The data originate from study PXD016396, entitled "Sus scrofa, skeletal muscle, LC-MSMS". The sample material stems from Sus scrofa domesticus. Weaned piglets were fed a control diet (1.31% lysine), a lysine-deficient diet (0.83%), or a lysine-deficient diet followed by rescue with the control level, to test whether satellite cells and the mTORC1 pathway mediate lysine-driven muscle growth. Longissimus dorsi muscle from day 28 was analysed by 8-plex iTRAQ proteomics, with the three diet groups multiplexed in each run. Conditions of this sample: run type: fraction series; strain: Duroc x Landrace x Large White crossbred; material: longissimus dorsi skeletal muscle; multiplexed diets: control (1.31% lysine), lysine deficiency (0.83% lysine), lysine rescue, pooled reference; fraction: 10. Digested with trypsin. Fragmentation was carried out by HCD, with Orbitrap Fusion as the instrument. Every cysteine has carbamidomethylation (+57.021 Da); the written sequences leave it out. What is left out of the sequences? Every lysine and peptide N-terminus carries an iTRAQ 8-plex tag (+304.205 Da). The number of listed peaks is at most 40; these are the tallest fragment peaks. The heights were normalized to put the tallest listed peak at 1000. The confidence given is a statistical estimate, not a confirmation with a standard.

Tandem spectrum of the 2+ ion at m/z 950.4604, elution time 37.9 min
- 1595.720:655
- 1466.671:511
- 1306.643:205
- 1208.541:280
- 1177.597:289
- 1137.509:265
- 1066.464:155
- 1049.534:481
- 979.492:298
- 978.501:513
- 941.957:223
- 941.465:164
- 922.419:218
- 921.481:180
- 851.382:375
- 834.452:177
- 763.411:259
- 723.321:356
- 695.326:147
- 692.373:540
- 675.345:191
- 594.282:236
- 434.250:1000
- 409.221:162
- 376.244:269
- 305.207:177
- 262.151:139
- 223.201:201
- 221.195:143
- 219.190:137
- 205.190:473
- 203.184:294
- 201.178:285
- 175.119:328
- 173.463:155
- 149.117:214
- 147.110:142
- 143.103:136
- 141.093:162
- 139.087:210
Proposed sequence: ECEQAGSAAPSVFSR (99%)
Formula: C72[13C]7H126N23[15N]O28S
Calculated mass: 1898.9099 Da
Matched intensity: 65%
Bond coverage: 12 of 14
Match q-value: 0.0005
Observed mass: 1898.906 Da
Residues whose order the peaks leave open: P10-V12
Labelled peaks: b1 = 434.250, y6 = 692.373, y10 = 978.501, y14 = 1466.671, y11 = 1049.534, b4 = 851.382, b3 = 723.321, y1 = 175.119, y12 = 1177.597, b9 = 1208.541, b8 = 1137.509, y7 = 763.411, b2 = 594.282, p-NH3++ = 941.957, b5 = 922.419, y13 = 1306.643, y6-NH3 = 675.345, y9 = 921.481, y8 = 834.452, p-H2O++ = 941.465, y3 = 409.221, b7 = 1066.464, a3 = 695.326, y2 = 262.151